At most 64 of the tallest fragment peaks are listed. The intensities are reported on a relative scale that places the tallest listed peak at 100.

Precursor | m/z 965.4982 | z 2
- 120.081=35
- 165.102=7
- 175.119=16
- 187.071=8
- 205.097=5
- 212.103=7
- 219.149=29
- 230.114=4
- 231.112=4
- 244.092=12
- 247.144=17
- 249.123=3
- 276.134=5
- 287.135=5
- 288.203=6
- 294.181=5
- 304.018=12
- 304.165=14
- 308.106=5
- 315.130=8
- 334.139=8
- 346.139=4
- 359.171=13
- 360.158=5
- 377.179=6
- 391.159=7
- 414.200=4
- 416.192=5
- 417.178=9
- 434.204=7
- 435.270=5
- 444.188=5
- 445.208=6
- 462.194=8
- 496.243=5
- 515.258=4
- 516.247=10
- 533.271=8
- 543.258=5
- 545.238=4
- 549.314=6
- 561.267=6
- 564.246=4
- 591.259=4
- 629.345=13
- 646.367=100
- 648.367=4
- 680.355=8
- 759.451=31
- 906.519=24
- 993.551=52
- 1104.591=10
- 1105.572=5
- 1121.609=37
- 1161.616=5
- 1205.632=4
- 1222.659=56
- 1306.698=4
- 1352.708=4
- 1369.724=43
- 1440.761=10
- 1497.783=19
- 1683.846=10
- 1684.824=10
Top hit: VFGEGAFTQSFLPNFIR
Reliability: 99%
Modifications: none
Elemental formula: C92H132N22O24
Calculated mass: 1928.9785 Da
Share of listed intensity explained: 81%
Backbone bonds with an ion: 15 of 16
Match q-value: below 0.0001
Species: Helicobacter cinaedi
Neutral mass: 1928.982 Da
Order not shown by the fragments: V1-F2
Annotation:
120.081,immonium F
175.119,y1
187.071,internal GE
205.097,internal FG
212.103,internal PN
219.149,a2
230.114,internal TQ
231.112,internal FT-H2O
244.092,internal GEG
247.144,b2
249.123,internal FT
276.134,internal GAF
288.203,y2
304.165,b3
315.130,internal GEGA
334.139,internal FGE
359.171,internal PNF
377.179,internal FTQ
391.159,internal FGEG
435.270,y3
533.271,a6
543.258,b6-H2O
549.314,y4
561.267,b6
629.345,y5-NH3
646.367,y5
759.451,y6
906.519,y7
993.551,y8
1104.591,y9-NH3
1121.609,y9
1205.632,y10-NH3
1222.659,y10
1352.708,y11-NH3
1369.724,y11
1440.761,y12
1497.783,y13
1683.846,y15

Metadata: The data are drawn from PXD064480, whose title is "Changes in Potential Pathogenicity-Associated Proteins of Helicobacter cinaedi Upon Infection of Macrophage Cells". Taxon: Helicobacter cinaedi CCUG 18818 = ATCC BAA-847. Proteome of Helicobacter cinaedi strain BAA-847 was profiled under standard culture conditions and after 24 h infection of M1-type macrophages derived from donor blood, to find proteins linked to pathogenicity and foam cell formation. Experimental condition: strain: ATCC BAA-847. Cleavage enzyme: trypsin. The mass spectrometer was Q Exactive HF.